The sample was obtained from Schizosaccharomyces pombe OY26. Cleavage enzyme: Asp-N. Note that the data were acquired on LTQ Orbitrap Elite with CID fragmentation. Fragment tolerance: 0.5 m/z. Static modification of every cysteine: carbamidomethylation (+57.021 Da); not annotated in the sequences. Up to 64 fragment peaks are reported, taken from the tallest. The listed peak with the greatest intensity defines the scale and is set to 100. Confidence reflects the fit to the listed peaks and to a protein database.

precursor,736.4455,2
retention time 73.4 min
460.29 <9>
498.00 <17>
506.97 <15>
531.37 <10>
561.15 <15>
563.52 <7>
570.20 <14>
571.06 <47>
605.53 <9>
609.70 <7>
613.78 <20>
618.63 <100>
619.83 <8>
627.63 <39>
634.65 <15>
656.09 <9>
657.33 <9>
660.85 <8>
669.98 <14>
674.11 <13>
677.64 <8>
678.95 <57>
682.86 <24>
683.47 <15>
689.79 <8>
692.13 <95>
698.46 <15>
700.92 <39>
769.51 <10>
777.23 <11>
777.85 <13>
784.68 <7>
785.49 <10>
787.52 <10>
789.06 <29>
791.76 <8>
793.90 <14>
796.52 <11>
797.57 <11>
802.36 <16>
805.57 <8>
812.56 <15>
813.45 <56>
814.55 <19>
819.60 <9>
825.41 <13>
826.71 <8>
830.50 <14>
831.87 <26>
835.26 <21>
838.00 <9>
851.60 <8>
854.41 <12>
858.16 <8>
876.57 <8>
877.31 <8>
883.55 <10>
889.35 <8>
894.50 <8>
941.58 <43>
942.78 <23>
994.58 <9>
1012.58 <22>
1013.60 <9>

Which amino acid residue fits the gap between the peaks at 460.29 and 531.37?
Gap of 71.08 observed, consistent with residue mass 71.04 for alanine (A).

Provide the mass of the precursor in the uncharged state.
A neutral mass of 1470.876 Da follows from (m/z − 1.00728) × 2.

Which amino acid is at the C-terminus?
Alanine (A).

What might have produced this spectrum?
DTLRTILKAKLEA
Certainty: very high, 99%

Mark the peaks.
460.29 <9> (y4)
498.00 <17> (none)
506.97 <15> (none)
531.37 <10> (y5)
561.15 <15> (none)
563.52 <7> (none)
570.20 <14> (b5-NH3)
571.06 <47> (b10 2+)
605.53 <9> (none)
609.70 <7> (none)
613.78 <20> (none)
618.63 <100> (none)
619.83 <8> (none)
627.63 <39> (b11 2+)
634.65 <15> (none)
656.09 <9> (none)
657.33 <9> (none)
660.85 <8> (none)
669.98 <14> (none)
674.11 <13> (none)
677.64 <8> (none)
678.95 <57> (y12 2+)
682.86 <24> (none)
683.47 <15> (none)
689.79 <8> (none)
692.13 <95> (b12 2+)
698.46 <15> (none)
700.92 <39> (none)
769.51 <10> (none)
777.23 <11> (none)
777.85 <13> (none)
784.68 <7> (none)
785.49 <10> (none)
787.52 <10> (none)
789.06 <29> (none)
791.76 <8> (none)
793.90 <14> (none)
796.52 <11> (b7-NH3)
797.57 <11> (none)
802.36 <16> (none)
805.57 <8> (none)
812.56 <15> (none)
813.45 <56> (b7)
814.55 <19> (b7 iso1)
819.60 <9> (none)
825.41 <13> (none)
826.71 <8> (none)
830.50 <14> (none)
831.87 <26> (none)
835.26 <21> (none)
838.00 <9> (none)
851.60 <8> (none)
854.41 <12> (none)
858.16 <8> (none)
876.57 <8> (none)
877.31 <8> (none)
883.55 <10> (none)
889.35 <8> (none)
894.50 <8> (none)
941.58 <43> (b8)
942.78 <23> (none)
994.58 <9> (b9-H2O)
1012.58 <22> (b9)
1013.60 <9> (b9 iso1)

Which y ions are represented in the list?
y4, y5 and y12.

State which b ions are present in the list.
b7, b8, b9, b10, b11 and b12.